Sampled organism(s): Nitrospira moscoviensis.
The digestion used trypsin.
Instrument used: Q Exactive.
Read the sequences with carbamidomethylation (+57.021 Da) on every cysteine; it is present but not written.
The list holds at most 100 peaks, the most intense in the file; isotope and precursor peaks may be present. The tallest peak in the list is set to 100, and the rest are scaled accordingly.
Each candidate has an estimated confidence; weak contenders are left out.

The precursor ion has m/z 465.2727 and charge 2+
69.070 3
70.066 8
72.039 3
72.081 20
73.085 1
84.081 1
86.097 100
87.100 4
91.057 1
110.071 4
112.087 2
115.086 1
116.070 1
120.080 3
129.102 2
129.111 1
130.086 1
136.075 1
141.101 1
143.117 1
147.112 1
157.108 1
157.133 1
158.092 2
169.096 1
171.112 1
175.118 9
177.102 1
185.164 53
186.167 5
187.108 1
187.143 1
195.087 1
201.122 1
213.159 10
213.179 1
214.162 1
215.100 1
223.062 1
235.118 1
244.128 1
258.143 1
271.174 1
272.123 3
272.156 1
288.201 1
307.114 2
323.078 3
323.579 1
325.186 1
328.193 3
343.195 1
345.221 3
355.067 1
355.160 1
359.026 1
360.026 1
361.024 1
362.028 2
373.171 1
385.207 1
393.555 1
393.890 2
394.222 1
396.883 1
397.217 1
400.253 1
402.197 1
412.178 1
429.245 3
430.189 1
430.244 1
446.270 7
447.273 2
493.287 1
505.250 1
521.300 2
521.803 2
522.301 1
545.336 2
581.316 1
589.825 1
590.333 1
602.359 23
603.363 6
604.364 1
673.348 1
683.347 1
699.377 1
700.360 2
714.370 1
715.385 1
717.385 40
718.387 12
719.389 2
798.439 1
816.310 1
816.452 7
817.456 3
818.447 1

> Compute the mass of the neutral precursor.
A neutral mass of 928.531 Da follows from (m/z − 1.00728) × 2.

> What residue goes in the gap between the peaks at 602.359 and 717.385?
Subtraction gives 115.026, which matches the residue mass of aspartate (D) (115.027).

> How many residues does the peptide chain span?
It has 9 residues.

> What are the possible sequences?
IVDGVTGLR 99%

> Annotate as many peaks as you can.
86.097 = L/I immonium | 185.164 = a2 | 717.385 = y7 | 602.359 = y6 | 72.081 = V immonium | 718.387 = y7 M+1 | 213.159 = b2 | 175.118 = y1 | 446.270 = y4 | 816.452 = y8 | 603.363 = y6 M+1 | 186.167 = a2 M+1 | 87.100 = L/I immonium M+1 | 272.123 = internal-VDG | 345.221 = y3 | 429.245 = y4-NH3 | 328.193 = y3-NH3 | 817.456 = y8 M+1 | 158.092 = y1-NH3 | 112.087 = R-NH3 immonium | 719.389 = y7 M+2 | 700.360 = y7-NH3 | 447.273 = y4 M+1 | 545.336 = y5 | 699.377 = y7-H2O | 143.117 = internal-GL-CO | 385.207 = b4 | 171.112 = internal-GL | 271.174 = y2-NH3 | 187.108 = internal-VD-CO | 214.162 = b2 M+1 | 373.171 = internal-DGVT | 157.108 = y1-H2O | 604.364 = y6 M+2 | 215.100 = internal-VD | 430.244 = y4-NH3 M+1 | 798.439 = y8-H2O | 73.085 = V immonium M+1 | 258.143 = internal-GVT | 201.122 = internal-VT | 288.201 = y2 | 129.111 = R immonium

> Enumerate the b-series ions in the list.
b2 and b4.